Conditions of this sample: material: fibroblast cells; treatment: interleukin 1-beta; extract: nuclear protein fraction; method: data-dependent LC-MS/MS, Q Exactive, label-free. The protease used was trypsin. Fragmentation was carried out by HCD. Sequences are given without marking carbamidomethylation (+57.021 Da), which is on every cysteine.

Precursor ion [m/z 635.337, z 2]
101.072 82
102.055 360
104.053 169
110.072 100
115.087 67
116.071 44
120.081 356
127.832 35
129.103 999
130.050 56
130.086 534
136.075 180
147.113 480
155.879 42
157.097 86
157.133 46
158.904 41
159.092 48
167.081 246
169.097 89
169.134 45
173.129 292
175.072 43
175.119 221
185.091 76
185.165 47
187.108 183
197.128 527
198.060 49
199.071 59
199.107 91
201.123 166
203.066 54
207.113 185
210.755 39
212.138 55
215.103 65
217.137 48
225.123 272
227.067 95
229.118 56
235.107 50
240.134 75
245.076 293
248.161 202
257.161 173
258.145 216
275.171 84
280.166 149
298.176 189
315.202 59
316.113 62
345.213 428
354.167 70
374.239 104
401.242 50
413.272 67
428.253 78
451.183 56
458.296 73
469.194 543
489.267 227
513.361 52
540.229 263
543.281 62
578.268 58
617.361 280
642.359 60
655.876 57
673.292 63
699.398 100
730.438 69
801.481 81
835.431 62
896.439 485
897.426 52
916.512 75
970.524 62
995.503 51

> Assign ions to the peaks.
m/z 101.072: imm. Q
m/z 102.055: imm. E
m/z 129.103: y1-H2O
m/z 130.086: y1-NH3
m/z 147.113: y1
m/z 197.128: a2
m/z 207.113: b2-H2O
m/z 225.123: b2
m/z 257.161: y2-H2O
m/z 258.145: y2-NH3
m/z 275.171: y2
m/z 316.113: int(EDA)
m/z 354.167: b3
m/z 374.239: y3
m/z 401.242: y7²⁺
m/z 428.253: int(DALK)
m/z 451.183: b4-H2O
m/z 469.194: b4
m/z 489.267: y4
m/z 540.229: b5
m/z 617.361: y5
m/z 730.438: y6
m/z 801.481: y7
m/z 896.439: b8
m/z 916.512: y8
m/z 995.503: b9

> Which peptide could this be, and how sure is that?
[Gln->pyro-Glu]-QLEDALKDVQK (99%)

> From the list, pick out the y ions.
y1, y2, y3, y4, y5, y6, y7 and y8.

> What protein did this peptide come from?
Uveal autoantigen with coiled-coil domains and ankyrin repeats (UACA, Q9BZF9), residues 494 to 504.

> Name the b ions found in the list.
b2, b3, b4, b5, b8 and b9.

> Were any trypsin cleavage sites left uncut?
1 found, after K7.